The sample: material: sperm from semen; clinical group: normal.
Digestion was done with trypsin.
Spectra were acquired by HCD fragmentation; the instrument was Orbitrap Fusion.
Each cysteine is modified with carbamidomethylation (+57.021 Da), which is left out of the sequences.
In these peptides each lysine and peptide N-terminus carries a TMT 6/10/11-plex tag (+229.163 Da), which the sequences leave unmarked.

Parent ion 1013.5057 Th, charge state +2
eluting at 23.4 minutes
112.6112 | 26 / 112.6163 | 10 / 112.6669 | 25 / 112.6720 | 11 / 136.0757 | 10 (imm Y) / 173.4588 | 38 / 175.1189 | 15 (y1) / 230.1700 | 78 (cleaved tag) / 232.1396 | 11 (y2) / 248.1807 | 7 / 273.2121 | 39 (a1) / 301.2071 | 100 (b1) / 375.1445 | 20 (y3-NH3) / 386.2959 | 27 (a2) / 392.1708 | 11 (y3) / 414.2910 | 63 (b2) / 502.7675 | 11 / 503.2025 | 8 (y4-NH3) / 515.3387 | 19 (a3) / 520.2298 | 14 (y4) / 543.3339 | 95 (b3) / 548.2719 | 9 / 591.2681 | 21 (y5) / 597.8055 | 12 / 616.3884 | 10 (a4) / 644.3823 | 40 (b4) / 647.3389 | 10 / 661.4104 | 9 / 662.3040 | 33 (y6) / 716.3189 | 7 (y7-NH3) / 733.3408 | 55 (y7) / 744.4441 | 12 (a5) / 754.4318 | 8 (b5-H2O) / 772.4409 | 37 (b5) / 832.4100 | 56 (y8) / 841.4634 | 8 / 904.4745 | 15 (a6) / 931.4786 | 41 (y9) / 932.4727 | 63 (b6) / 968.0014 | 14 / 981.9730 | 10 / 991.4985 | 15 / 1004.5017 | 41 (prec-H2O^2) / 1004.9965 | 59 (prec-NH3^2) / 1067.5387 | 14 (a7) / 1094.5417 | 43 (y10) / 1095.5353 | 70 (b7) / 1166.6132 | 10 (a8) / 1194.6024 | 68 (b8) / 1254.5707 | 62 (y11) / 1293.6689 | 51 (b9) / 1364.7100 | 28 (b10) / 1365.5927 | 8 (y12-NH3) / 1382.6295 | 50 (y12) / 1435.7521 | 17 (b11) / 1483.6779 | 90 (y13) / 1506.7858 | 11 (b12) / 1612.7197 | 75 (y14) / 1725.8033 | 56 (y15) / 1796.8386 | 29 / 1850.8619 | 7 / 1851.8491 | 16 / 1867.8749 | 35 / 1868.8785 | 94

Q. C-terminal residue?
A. Arginine, R.

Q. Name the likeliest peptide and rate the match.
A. AIETQCYVVAAAQCGR
Confidence: 99%

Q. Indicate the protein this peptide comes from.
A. Deaminated glutathione amidase (NIT1, Q86X76), residues 246 to 261.

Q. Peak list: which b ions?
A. b1, b2, b3, b4, b5, b6, b7, b8, b9, b10, b11 and b12.